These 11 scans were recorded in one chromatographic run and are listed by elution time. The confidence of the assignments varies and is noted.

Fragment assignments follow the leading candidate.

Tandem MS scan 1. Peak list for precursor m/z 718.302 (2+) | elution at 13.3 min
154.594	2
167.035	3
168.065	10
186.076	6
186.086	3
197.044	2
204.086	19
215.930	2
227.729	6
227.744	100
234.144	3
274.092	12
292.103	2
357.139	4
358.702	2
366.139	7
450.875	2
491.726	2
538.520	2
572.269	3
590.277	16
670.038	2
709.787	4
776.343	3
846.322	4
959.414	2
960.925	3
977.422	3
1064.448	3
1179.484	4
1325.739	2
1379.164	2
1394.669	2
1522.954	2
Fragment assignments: 234.14 y2; 590.28 y6; 776.34 y8; 977.42 y11; 1064.45 y12; 1179.48 y13; 846.32 b10; 572.27 y6-H2O; 959.41 y11-H2O; 709.79 parent-NH3^2
Possible identities:
#1 AGQDSGGSGEPGSN(+0.98)SK | moderate, 80%

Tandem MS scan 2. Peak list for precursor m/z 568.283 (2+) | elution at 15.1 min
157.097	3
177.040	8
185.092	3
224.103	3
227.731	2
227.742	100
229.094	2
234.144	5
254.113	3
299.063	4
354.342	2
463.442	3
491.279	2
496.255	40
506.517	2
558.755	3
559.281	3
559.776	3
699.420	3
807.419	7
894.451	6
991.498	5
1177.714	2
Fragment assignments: 234.14 y2; 491.28 y5; 807.42 y8; 894.45 y9; 991.50 y10; 496.26 y10^2; 224.10 b3-H2O; 559.28 parent-H2O^2
Possible identities:
#1 GSPSSTQSAVSK | strong, 90%
Monoisotopic mass: 1134.5517 Da
Residues the ladder does not order: G1-S2, S5-Q7, S8-V10, S11-K12

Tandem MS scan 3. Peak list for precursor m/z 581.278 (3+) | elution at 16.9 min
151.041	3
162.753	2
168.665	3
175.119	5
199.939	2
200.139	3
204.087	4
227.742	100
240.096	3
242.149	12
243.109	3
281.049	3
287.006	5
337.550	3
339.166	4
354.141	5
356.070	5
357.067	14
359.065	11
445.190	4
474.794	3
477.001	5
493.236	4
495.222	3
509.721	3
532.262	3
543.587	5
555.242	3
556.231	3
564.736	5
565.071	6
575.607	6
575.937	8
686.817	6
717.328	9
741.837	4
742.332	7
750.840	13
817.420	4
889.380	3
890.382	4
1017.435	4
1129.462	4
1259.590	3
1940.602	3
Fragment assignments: 175.12 y1; 493.24 y5; 717.33 y7; 889.38 y9; 445.19 y9^2; 1017.44 y10; 686.82 y13^2; 750.84 y14^2; 543.59 y15^3; 242.15 b2; 564.74 y11-NH3^2; 741.84 y14-H2O^2; 742.33 y14-NH3^2; 575.61 parent-NH3^3; 575.94 parent-NH3^3+i; 890.38 y9+i
Possible identities:
#1 LQQNLQQGN(+0.98)HSSGSSR | strong, 85%
Monoisotopic mass: 1740.8139 Da
Residues the ladder does not order: N4-Q6, G8-N9, H10-S11, S12-S15

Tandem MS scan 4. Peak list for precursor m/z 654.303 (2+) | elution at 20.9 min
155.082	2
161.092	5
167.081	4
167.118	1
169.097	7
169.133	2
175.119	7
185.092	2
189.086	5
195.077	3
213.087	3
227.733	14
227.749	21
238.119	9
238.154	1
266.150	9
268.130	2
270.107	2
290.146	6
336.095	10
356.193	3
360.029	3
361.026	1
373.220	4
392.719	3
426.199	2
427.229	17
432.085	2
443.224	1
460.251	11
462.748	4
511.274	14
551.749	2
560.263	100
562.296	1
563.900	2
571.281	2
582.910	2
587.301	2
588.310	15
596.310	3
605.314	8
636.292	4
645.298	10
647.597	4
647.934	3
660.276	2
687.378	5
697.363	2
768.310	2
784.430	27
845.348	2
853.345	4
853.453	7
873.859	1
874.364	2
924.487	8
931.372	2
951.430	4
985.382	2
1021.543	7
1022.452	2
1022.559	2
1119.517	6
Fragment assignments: 175.12 y1; 373.22 y3; 460.25 y4; 588.31 y5; 687.38 y6; 784.43 y7; 392.72 y7^2; 951.43 y8; 1119.52 y10; 560.26 y10^2; 189.09 b2; 356.19 y3-NH3; 443.22 y4-NH3; 571.28 y5-NH3; 853.45 y8-H3PO4; 427.23 y8-H3PO4^2; 924.49 y9-H3PO4; 462.75 y9-H3PO4^2; 1021.54 y10-H3PO4; 511.27 y10-H3PO4^2; 551.75 y10-NH3^2; 268.13 b3-H2O; 426.20 b5-H3PO4; 161.09 a2; 605.31 parent-H3PO4^2; 645.30 parent-H2O^2; 167.08 int(SP-H2O); 169.10 int(PA); 185.09 int(SP); 336.10 int(PAS(+79.97)); 660.28 int(PAS(+79.97)PVQ)
Possible identities:
#1 STPAS(+79.97)PVQSPTR | very strong, 99%
Monoisotopic mass: 1306.5918 Da
Residues the ladder does not order: S1-T2, P3-A4, P10-T11

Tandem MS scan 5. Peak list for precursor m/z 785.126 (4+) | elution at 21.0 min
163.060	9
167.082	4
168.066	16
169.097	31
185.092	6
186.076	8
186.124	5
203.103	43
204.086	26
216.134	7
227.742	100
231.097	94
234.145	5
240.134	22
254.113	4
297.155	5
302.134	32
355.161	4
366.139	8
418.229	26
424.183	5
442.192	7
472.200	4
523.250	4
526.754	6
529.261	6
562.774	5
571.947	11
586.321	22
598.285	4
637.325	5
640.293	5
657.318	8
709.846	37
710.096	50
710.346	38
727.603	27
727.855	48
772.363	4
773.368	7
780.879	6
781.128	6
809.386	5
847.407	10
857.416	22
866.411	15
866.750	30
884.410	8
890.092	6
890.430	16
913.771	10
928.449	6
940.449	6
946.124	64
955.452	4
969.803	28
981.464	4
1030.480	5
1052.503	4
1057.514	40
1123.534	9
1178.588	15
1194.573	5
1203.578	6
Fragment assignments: 234.15 y2; 418.23 y4; 586.32 y6; 1057.51 y11; 529.26 y11^2; 773.37 y16^2; 857.42 y18^2; 571.95 y18^3; 928.45 y20^2; 847.41 y26^3; 866.41 y27^3; 890.09 y28^3; 913.77 y29^3; 946.12 y30^3; 709.85 y30^4; 969.80 y31^3; 727.60 y31^4; 231.10 b2; 302.13 b3; 598.29 b7; 216.13 y2-H2O; 523.25 b6-H2O; 203.10 a2; 167.08 int(PS-H2O); 169.10 int(AP); 185.09 int(PS); 240.13 int(APA); 297.16 int(PAAG); 355.16 int(AGPE); 442.19 int(PAASD); 472.20 int(PSSAE); 710.10 y30^4+i; 710.35 y30^4+2i; 727.86 y31^4+i; 866.75 y27^3+i; 890.43 y28^3+i
Possible identities:
#1 TEAPAAGPEAK(+57.02)SDAAPAASDSKPSSAEPAPSSK | very weak, 25%
#2 TEAPAAGPE(+57.02)AKSDAAPAASDSKPSSAEPAPSSK | very weak, 10%

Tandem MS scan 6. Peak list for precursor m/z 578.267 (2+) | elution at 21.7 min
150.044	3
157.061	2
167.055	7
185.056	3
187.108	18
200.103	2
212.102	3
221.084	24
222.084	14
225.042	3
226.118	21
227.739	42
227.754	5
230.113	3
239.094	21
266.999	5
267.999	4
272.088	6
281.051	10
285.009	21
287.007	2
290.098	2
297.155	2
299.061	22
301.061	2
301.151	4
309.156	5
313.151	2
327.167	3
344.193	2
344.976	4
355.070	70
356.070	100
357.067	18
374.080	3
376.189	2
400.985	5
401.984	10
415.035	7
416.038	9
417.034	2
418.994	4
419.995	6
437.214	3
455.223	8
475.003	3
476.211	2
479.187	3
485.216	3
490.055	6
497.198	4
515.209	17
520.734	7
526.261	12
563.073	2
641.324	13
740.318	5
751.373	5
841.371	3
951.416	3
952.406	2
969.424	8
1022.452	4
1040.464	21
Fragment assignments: 187.11 y2; 641.32 y6; 290.10 b3; 515.21 b5; 740.32 b7; 841.37 b8; 969.42 b9; 1040.46 b10; 297.16 y3-H2O; 526.26 y5-H2O; 751.37 y7-H2O; 185.06 b2-H2O; 272.09 b3-H2O; 497.20 b5-H2O; 951.42 b9-H2O; 952.41 b9-NH3; 1022.45 b10-H2O
Possible identities:
#1 N(+0.98)SSPQPQTQAP | very strong, 98%
Monoisotopic mass: 1154.5204 Da
Residues the ladder does not order: N1-S3, P4-Q5, P6-Q7

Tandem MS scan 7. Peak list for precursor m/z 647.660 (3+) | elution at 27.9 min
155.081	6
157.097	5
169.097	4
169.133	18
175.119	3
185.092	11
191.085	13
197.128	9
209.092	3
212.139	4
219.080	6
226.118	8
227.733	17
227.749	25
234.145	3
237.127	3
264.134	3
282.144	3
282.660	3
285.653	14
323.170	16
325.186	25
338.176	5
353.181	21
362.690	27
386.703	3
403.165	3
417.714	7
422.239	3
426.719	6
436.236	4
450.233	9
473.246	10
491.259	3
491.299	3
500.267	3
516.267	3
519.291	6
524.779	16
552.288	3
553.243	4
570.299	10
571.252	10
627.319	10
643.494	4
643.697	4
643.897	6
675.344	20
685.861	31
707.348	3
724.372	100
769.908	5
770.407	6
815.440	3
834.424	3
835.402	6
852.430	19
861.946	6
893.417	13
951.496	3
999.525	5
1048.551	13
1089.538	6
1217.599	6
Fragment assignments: 175.12 y1; 473.25 y5; 237.13 y5^2; 570.30 y6; 285.65 y6^2; 627.32 y7; 724.37 y8; 362.69 y8^2; 852.43 y9; 426.72 y9^2; 951.50 y10; 1048.55 y11; 524.78 y11^2; 685.86 y14^2; 769.91 y16^2; 861.95 y18^2; 219.08 b2; 403.17 b4; 571.25 b6; 893.42 b9; 1089.54 b11; 1217.60 b12; 552.29 y6-H2O; 707.35 y8-NH3; 834.42 y9-H2O; 835.40 y9-NH3; 417.71 y9-H2O^2; 516.27 y11-NH3^2; 553.24 b6-H2O; 191.09 a2; 155.08 int(PG); 157.10 int(PS-CO); 169.10 int(PA); 169.13 int(PV-CO); 185.09 int(PS); 197.13 int(PV); 226.12 int(PQ); 264.13 int(PSP-H2O); 282.14 int(PSP); 323.17 int(PPQ); 325.19 int(QPV); 353.18 int(PSPA); 422.24 int(PQPV); 450.23 int(PSPAP); 491.26 int(PAPPQ); 519.29 int(PPQPV); 770.41 y16^2+i
Possible identities:
#1 SMPSPAPPQPVQPGPPGGSR | very strong, 99%
Monoisotopic mass: 1939.9574 Da
Residues the ladder does not order: S1-M2, P3-S4, P5-A6, P7-Q9, P16-S19

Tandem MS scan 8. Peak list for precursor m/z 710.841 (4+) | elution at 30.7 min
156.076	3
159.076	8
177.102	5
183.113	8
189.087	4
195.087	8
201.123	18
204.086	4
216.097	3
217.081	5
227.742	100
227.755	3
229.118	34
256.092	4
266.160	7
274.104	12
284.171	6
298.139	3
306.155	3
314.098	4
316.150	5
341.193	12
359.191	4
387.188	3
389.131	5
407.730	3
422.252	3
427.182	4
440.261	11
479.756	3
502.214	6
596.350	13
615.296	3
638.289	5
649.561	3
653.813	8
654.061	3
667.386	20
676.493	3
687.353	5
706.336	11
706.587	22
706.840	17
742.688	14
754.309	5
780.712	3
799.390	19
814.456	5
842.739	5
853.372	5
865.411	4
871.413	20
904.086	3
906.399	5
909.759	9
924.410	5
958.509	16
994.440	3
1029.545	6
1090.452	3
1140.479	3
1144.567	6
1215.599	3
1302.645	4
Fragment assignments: 284.17 y2; 341.19 y3; 440.26 y4; 596.35 y6; 667.39 y7; 814.46 y8; 407.73 y8^2; 958.51 y10; 479.76 y10^2; 1029.55 y11; 1144.57 y12; 1215.60 y13; 1302.65 y14; 742.69 y23^3; 799.39 y25^3; 871.41 y27^3; 653.81 y27^4; 909.76 y28^3; 229.12 b2; 316.15 b3; 502.21 b5; 615.30 b6; 906.40 b18^2; 266.16 y2-H2O; 422.25 y4-H2O; 298.14 b3-H2O; 427.18 b4-H2O; 201.12 a2; 706.34 parent-H2O^4; 706.59 parent-NH3^4; 159.08 int(TG); 189.09 int(SE-CO); 195.09 int(GH); 216.10 int(SQ); 217.08 int(SE); 256.09 int(SEG-H2O); 274.10 int(SEG); 387.19 int(SEGI); 389.13 int(DSEG); 654.06 y27^4+i; 706.84 parent-NH3^4+i
Possible identities:
#1 IDSEGISQN(+0.98)HTGQVASADASGFAGVVGHK | moderate, 80%
#2 IDSEGISQNHTGQ(+0.98)VASADASGFAGVVGHK | very weak, 10%
#3 IDSEGISQ(+0.98)NHTGQVASADASGFAGVVGHK | very weak, 10%

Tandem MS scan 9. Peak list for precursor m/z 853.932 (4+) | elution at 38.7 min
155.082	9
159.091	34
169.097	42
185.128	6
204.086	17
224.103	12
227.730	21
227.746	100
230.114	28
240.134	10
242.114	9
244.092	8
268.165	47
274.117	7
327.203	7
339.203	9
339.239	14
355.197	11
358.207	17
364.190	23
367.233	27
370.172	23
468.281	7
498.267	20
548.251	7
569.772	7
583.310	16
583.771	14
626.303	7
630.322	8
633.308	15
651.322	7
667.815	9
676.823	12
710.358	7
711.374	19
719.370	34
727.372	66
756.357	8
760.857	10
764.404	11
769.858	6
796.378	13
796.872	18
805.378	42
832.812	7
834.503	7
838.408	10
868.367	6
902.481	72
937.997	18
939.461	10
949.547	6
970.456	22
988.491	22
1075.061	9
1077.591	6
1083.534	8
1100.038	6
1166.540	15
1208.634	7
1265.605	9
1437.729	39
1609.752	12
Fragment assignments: 230.11 y2; 358.21 y3; 630.32 y6; 727.37 y7; 364.19 y7^2; 970.46 y9; 1083.53 y10; 1437.73 y14; 719.37 y14^2; 902.48 y18^2; 938.00 y19^2; 651.32 b6; 764.40 b7; 548.25 b10^2; 1166.54 b11; 583.77 b11^2; 1265.61 b12; 633.31 b12^2; 676.82 b13^2; 769.86 b14^2; 1609.75 b15; 805.38 b15^2; 988.49 b19^2; 838.41 y8-NH3; 667.82 b13-H2O^2; 760.86 b14-H2O^2; 796.38 b15-H2O^2; 796.87 b15-NH3^2; 1100.04 b22-H2O^2; 155.08 int(PG); 169.10 int(AP); 224.10 int(PGS-H2O); 240.13 int(APA); 242.11 int(PGS); 244.09 int(DQ); 268.17 int(PAV); 274.12 int(SW); 339.20 int(APAV); 355.20 int(PGSL); 367.23 int(PAVV); 370.17 int(QPSG); 468.28 int(PGSLI); 498.27 int(PSGQK); 583.31 int(PGSLID); 159.09 immonium W
Possible identities:
#1 INNAHTIGC(+57.02)NAVSWAPAVVPGSLIDQPSGQKPN | strong, 90%
Monoisotopic mass: 3411.6994 Da
Residues the ladder does not order: I1-T6, G8-N10, P16-V19, P20-L23, D25-Q26, S28-Q30, P32-N33

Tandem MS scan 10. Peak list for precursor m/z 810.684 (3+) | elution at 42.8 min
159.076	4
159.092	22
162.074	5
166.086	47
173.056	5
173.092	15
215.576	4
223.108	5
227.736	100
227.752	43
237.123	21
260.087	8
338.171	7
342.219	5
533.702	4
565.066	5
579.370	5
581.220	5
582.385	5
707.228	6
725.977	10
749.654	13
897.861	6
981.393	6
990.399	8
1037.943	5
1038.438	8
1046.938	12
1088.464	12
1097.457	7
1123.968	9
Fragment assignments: 166.09 y1; 237.12 y2; 338.17 y3; 173.06 b2; 260.09 b3; 581.22 b6; 990.40 b19^2; 1046.94 b20^2; 1097.46 b21^2; 981.39 b19-H2O^2; 1037.94 b20-H2O^2; 1088.46 b21-H2O^2; 1123.97 b22-H2O^2; 159.08 int(SA); 173.09 int(TA); 159.09 immonium W; 1038.44 b20-H2O^2+i
Possible identities:
#1 DGSYSAFGDHNGQGQGNTWLTAF | strong, 90%
Monoisotopic mass: 2429.0309 Da
Residues the ladder does not order: D1-G2, Y4-A6, F7-W19

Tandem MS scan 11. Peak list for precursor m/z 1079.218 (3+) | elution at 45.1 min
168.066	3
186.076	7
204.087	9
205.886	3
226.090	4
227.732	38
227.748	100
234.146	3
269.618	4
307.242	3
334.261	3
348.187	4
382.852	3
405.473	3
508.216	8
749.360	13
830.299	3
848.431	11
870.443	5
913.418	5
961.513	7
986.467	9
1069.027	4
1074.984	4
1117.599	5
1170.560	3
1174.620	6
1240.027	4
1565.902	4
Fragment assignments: 234.15 y2; 348.19 y3; 508.22 y4; 749.36 y7; 848.43 y8; 961.51 y9; 1117.60 y11; 1174.62 y12; 986.47 b9; 1170.56 b11
Possible identities:
#1 TLHSQGFSQPSLTTLSAFSAGGVLVGALC(+57.02)NSK | strong, 90%
Monoisotopic mass: 3234.6343 Da
Residues the ladder does not order: T1-Q9, P10-S11, L12-A20, G22-V23, G26-L28, S31-K32

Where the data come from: Peptides were generated by digestion with trypsin. How were the ions fragmented? By HCD.